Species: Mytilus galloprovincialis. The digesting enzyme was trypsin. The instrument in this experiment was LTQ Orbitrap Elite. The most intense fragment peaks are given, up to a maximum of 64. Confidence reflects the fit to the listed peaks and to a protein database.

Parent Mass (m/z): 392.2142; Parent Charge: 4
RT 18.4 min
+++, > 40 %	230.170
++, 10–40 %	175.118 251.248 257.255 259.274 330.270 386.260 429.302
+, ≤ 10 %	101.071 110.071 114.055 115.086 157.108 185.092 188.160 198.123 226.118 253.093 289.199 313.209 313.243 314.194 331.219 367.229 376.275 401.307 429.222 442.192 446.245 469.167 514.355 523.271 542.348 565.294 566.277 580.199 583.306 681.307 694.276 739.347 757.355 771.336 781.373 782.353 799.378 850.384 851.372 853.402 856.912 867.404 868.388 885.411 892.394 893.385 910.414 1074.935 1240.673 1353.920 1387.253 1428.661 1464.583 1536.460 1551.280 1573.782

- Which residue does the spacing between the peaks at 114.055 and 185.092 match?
  Peak-to-peak difference 71.037; matches alanine (A), residue mass 71.037.

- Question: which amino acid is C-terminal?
  That is arginine (R).

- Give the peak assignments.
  {"y1": 175.118, "y2": 331.219, "y3": 446.245, "y4": 583.306, "y6": 799.378, "b1": 114.055, "b2": 185.092, "b3": 542.348, "y1-18": 157.108, "y2-18": 313.209, "y2-17": 314.194, "y3-17": 429.222, "y4-18": 565.294, "y4-17": 566.277, "y5-17": 681.307, "y6-18": 781.373, "y6-17": 782.353, "y7-17": 910.414, "a3": 514.355, "int(PQTD)": 442.192, "int(TDHD)": 469.167, "int(PQTDHD)": 694.276, "immonium Q": 101.071, "immonium H": 110.071, "whole tag": 230.170}

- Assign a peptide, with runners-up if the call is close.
  [+42.0106]-AAK[+229.1629]PQTDHDRR
Confidence: 0.99
Next best: nothing close

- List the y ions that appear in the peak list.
  y1, y2, y3, y4 and y6.